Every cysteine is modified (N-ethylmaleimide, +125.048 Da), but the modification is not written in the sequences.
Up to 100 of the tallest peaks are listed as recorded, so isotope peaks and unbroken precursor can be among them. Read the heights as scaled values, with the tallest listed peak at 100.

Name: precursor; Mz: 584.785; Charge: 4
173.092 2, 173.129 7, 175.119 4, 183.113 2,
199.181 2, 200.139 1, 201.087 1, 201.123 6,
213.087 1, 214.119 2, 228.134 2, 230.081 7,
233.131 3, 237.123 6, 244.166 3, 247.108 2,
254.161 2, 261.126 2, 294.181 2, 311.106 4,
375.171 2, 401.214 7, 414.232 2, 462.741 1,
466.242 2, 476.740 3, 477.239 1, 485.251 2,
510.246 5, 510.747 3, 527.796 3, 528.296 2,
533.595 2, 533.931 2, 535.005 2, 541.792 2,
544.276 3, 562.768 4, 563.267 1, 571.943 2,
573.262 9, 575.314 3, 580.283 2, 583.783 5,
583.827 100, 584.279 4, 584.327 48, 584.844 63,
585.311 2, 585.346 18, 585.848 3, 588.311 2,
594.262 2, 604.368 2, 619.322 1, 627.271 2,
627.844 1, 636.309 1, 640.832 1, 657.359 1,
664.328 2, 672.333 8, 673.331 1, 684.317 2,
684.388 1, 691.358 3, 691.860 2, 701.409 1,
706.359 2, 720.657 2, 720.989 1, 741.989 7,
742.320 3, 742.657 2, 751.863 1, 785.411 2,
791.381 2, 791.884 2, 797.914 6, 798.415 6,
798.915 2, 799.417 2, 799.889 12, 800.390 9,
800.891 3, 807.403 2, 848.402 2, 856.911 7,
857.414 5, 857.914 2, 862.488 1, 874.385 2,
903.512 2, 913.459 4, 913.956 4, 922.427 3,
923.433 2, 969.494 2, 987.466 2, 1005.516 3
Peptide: VTYM[+15.9949]INPSSHANPNHLSYFK
Confidence: 0.99
Modifications: oxidation on M4
Elemental formula: C105H154N28O31S
Explained intensity: 18%
Backbone bonds with an ion: 10 of 19
Measured neutral mass: 2335.111 Da
What each peak is: 294.181 -> y2, 544.276 -> y4, 657.359 -> y5, 1005.516 -> y8, 664.328 -> y11++, 799.889 -> y14++, 533.595 -> y14+++, 856.911 -> y15++, 913.459 -> y16++, 201.123 -> b2, 922.427 -> b8, 791.381 -> y14-NH3++, 848.402 -> y15-NH3++, 183.113 -> b2-H2O, 173.129 -> a2, 580.283 -> prec-H2O++++, 375.171 -> M[+15.9949]IN internal, 594.262 -> PSSHAN internal, 533.931 -> y14+++ isotope, 791.884 -> y14-NH3++ isotope, 800.390 -> y14++ isotope, 800.891 -> y14++ 2nd isotope, 857.414 -> y15++ isotope, 857.914 -> y15++ 2nd isotope, 913.956 -> y16++ isotope, 923.433 -> b8 isotope
Another precursor seems to contribute: KRFPYYNIVGDPER (3+, m/z 585.31): 175.119 -> y1, 401.214 -> y3, 573.262 -> y5, 672.333 -> y6, 785.411 -> y7, 969.494 -> b7

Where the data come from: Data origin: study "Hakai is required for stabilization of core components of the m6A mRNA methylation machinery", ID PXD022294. Species of origin: Drosophila melanogaster. Sample conditions: strain: S2R+; material: cells; genotype: control knockdown (lacZ dsRNA). Peptides were produced with trypsin as the protease. The instrument in this experiment was Q Exactive Plus; ions were fragmented by HCD.